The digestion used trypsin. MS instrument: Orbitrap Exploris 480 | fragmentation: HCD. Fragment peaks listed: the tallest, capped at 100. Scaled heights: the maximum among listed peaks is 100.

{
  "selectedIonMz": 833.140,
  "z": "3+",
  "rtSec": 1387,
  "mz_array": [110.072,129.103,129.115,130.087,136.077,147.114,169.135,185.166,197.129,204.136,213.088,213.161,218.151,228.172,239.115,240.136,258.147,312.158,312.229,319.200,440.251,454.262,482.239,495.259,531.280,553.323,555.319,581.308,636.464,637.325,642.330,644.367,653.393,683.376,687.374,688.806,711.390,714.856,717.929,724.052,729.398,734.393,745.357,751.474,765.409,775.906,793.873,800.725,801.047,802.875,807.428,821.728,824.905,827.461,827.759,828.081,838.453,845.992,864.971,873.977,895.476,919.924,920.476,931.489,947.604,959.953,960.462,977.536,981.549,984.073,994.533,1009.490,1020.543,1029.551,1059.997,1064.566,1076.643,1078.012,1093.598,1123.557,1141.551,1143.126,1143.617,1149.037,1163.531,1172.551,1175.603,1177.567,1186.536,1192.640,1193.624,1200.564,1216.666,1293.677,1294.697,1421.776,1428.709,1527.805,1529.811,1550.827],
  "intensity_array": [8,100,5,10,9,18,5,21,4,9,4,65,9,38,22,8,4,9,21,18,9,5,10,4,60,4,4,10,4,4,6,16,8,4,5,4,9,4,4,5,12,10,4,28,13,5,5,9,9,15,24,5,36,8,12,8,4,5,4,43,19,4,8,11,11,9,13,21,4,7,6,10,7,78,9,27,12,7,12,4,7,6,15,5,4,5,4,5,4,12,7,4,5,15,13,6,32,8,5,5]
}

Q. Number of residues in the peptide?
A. Number of residues: 23.

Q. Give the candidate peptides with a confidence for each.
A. VLVKPVDPVEKTQSGIYLPDTAK (prob. 99%)

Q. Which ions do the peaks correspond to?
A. y1-H2O at 129.103, y1-NH3 at 130.087, Y immonium at 136.077, y1 at 147.114, PV-CO internal at 169.135, a2 at 185.166, PV internal at 197.129, DP internal at 213.088, b2 at 213.161, y2 at 218.151, VK internal at 228.172, EK-H2O internal at 240.136, EK internal at 258.147, PVD internal at 312.158, b3 at 312.229, y3 at 319.200, KPVD internal at 440.251, y5 at 531.280, PVEKT internal at 555.319, PVDPVE internal at 637.325, y6 at 644.367, b12(2+) at 653.393, PVEKTQ internal at 683.376, y13(2+) at 711.390, y20(3+) at 729.398, b7 at 751.474, y14(2+) at 775.906, y7 at 807.428, p-NH3(3+) at 827.461, b16(2+) at 845.992, y16-H2O(2+) at 864.971, y16(2+) at 873.977, y17(2+) at 931.489, b9 at 947.604, y9 at 977.536, b18(2+) at 984.073, y19-H2O(2+) at 1020.543, y19(2+) at 1029.551, y10 at 1064.566, b10 at 1076.643, y20(2+) at 1093.598, y21(2+) at 1143.126, y11-NH3 at 1175.603, y11 at 1192.640, y12 at 1293.677, y13 at 1421.776, y14 at 1550.827